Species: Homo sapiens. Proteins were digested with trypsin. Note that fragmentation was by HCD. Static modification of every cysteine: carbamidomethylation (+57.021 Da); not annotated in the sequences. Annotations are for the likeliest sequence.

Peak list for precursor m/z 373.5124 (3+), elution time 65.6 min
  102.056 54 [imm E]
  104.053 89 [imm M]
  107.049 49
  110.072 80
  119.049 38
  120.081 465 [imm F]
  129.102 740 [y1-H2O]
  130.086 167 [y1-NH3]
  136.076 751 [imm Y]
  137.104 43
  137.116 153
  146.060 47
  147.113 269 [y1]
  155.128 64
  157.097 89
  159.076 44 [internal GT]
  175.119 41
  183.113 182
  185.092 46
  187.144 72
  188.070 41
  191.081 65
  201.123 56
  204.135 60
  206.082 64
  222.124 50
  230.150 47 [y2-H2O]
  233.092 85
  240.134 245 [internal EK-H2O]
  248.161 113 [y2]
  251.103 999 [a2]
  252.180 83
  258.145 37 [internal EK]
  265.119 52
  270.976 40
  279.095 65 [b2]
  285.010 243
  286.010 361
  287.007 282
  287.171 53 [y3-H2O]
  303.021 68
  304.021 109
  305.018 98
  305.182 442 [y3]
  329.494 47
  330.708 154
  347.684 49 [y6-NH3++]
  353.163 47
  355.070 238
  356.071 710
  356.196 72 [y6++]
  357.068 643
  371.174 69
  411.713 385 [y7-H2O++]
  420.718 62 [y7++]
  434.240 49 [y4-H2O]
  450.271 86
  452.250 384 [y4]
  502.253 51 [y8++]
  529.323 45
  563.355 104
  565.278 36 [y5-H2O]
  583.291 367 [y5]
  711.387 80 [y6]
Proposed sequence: DYEKMFGTK
Confidence: very strong, 99%
Mods: none
Chemical formula: C50H75N11O16S
Calculated mass: 1117.5114 Da
Organism: Homo sapiens
Measured neutral mass: 1117.515 Da